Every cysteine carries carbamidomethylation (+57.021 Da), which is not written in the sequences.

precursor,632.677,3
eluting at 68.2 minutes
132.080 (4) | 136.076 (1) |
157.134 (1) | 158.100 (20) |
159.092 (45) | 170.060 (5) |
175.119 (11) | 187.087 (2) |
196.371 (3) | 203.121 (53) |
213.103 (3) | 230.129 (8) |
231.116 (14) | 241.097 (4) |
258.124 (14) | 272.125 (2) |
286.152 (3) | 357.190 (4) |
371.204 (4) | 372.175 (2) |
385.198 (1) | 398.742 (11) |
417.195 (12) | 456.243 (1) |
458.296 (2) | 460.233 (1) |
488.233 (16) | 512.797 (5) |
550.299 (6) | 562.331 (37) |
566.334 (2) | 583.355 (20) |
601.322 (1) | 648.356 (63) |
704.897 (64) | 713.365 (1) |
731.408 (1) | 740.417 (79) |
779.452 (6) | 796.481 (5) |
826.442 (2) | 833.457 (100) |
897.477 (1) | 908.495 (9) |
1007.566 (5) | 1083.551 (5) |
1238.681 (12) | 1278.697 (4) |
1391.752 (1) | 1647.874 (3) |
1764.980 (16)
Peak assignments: 175.119 [y1 +R]; 583.355 [y5]; 796.481 [y7 +GR]; 398.742 [y7++]; 512.797 [y9++ +VE]; 562.331 [y10++ +V]; 1238.681 [y11 +D]; 648.356 [y12++ +G]; 704.897 [y13++ +I]; 740.417 [y14++ +A]; 833.457 [y15++ +W]; 1764.980 [y16 +V]; 231.116 [b2 +MV]; 417.195 [b3 +W]; 488.233 [b4 +A]; 601.322 [b5 +I]; 566.334 [y5-NH3]; 779.452 [y7-NH3]; 908.495 [y8-NH3]; 1007.566 [y9-NH3]; 1391.752 [y13-NH3]; 731.408 [y14-H2O++]; 213.103 [b2-H2O]; 203.121 [a2]; 230.129 [int. WA-CO]; 258.124 [int. WA]; 272.125 [int. GDV]; 286.152 [int. VW]; 357.190 [int. VWA]; 159.092 [imm. W]
Likeliest peptide: MVWAIGDVVEGRPPLTR
How sure: 99%
PTMs: none
Chemical formula: C85H138N24O23S
Bond coverage: 11 of 16
Observed mass: 1895.009 Da
Residues the ladder does not order: V9-E10, G11-R12, P13-T16

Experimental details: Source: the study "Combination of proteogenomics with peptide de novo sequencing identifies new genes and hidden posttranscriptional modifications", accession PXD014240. organism=Sordaria macrospora. The sample: strain: R19027 (wild type); genotype: wild type; genome: PRJNA391581; material: mycelium; time: 7 days; medium: BMM liquid medium; method: trypsin digestion, pH 8. The proteins underwent trypsin digestion.